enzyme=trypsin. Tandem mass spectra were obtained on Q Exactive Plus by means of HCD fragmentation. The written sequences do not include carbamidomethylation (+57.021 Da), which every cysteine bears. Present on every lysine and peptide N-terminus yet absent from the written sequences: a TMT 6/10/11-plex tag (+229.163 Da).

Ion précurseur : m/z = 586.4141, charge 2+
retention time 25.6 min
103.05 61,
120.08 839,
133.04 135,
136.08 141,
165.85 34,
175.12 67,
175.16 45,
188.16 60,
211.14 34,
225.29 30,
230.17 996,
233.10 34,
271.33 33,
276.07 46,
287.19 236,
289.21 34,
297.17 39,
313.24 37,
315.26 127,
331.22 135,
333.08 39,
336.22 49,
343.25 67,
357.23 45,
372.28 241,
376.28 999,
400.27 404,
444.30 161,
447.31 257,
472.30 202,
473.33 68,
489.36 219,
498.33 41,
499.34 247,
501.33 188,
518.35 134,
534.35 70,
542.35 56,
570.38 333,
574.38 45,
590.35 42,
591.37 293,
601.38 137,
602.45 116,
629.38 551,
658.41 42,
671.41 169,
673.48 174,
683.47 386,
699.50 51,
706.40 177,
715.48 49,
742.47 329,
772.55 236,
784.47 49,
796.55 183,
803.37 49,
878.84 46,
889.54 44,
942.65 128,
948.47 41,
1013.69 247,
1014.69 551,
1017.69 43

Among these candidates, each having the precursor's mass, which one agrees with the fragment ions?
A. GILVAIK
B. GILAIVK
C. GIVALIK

Answer: C
b and y ions matched to peaks: 7 for A, 5 for B and 11 for C.

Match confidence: 99%
Peaks accounted for: 376.28 -> y1 | 489.36 -> y2 | 602.45 -> y3 | 673.48 -> y4 | 772.55 -> y5 | 287.19 -> b1 | 400.27 -> b2 | 499.34 -> b3 | 570.38 -> b4 | 683.47 -> b5 | 796.55 -> b6 | 372.28 -> a2 | 230.17 -> tag ion